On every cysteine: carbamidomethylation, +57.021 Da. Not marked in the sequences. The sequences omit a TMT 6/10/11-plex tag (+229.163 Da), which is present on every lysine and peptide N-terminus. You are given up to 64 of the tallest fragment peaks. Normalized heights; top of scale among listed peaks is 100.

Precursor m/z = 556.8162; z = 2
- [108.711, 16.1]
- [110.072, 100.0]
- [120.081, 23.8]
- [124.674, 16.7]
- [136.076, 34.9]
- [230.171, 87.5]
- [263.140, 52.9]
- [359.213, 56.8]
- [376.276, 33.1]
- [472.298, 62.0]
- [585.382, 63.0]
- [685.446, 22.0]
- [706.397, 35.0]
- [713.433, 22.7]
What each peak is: imm. H (110.072), imm. F (120.081), whole tag (230.171), y2+ (263.140), b1+ (359.213), b2+ (472.298), b3+ (585.382)
Putative peptide: ELLQHPF, probability 0.98
Modified residues: only the fixed ones | Elemental formula: C50[13C]4H82N11[15N]O13 | Theoretical neutral mass: 1111.6229 Da | Precursor error: -4.5 ppm | Cleavages seen: 4 of 6 | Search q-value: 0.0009 | Neutral mass: 1111.618 Da | Termini: one end was not made by the enzyme | Residues whose order the peaks leave open: Q4-H5, P6-F7

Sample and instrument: Derived from Danio rerio. The sample: material: testis; time: 21 days exposure. The digest was prepared with trypsin. Analysis was carried out on Q Exactive.